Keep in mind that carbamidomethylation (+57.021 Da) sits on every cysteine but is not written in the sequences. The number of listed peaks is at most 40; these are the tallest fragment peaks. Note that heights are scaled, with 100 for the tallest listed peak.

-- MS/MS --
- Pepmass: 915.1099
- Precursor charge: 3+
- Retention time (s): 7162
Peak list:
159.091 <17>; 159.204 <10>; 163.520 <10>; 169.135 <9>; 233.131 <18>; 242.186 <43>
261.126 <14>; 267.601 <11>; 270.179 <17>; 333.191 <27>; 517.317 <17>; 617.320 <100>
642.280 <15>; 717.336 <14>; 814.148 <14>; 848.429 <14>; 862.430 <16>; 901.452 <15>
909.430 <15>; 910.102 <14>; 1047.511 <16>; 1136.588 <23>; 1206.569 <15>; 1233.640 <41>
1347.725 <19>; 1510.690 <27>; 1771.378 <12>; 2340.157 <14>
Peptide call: TTAGDFKFDDANLNPPHQAADIAWK
Posterior probability: 0.60
Precursor neutral mass: 2742.308 Da
Peak annotations:
333.191 → y2
517.317 → y4
1136.588 → y10
1233.640 → y11
617.320 → y11²⁺
642.280 → b12²⁺
1510.690 → b14
909.430 → precursor-NH3³⁺
159.091 → immonium W

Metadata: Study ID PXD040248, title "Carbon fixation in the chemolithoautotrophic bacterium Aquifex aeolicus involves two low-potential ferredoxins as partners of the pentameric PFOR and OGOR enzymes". organism=Aquifex aeolicus. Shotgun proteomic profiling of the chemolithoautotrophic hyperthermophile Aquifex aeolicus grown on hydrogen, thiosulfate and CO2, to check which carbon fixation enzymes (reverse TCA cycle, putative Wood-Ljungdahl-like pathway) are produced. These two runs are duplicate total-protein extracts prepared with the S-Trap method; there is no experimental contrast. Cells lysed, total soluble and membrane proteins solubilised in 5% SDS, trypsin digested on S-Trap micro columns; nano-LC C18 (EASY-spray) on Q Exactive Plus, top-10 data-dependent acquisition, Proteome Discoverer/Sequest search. Sample conditions: strain: VF5; material: cells; medium: SME mineral medium with H2/CO2 and thiosulfate; time: late exponential phase; extract: soluble fraction. Enzyme: trypsin. MS/MS fragmentation: HCD.